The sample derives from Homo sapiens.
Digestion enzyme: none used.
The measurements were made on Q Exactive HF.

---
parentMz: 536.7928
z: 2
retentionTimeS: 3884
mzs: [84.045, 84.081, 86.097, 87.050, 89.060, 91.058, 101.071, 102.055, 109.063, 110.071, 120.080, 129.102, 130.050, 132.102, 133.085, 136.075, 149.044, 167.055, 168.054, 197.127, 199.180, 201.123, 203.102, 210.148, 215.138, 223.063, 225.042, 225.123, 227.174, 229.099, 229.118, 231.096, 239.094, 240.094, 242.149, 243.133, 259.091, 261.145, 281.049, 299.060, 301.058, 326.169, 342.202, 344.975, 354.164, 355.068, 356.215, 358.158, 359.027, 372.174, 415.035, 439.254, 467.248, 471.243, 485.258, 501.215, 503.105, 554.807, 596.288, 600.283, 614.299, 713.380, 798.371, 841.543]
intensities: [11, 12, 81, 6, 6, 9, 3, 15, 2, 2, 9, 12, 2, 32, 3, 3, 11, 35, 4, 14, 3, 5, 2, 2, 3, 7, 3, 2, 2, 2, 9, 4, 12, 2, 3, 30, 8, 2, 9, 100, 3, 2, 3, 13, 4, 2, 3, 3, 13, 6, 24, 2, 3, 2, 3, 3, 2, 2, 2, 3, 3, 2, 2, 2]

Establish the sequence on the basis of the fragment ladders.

Precursor record: m/z 536.7928 | charge 2+ | neutral mass 1071.571 Da.

Reading from the N-terminal end, the b series starts at a proton (1.007):
b2 259.091: +258.084 = a mass that would fit E + E
b3 372.174: +113.083 = L/I
b4 485.258: +113.084 = L/I
b5 614.299: +129.041 = E
b6 713.380: +99.081 = V
The last b ion falls 341.19 short of MH+ minus water, which corresponds to a gap of unknown composition

What the steps support is {258.084}LLEV{341.19}; they leave the rest open. Mass does not tell L from I, so L stands for either.

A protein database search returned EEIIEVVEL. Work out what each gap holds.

EE accounts for the 258.084 gap (calc. 258.085).
VEL accounts for the 341.19 gap (calc. 341.195).
Peptide mass: 1071.570 Da (calculated).

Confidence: very strong
What each peak is: immonium E-H2O 84.045 | immonium L/I 86.097 | a1 102.055 | y1 132.102 | a2 231.096 | y2-H2O 243.133 | b2 259.091 | y2 261.145 | y3-H2O 342.202 | b3-H2O 354.164 | internal EII 356.215 | b3 372.174 | b4-H2O 467.248 | b4 485.258 | b5-H2O 596.288 | b5 614.299 | b6 713.380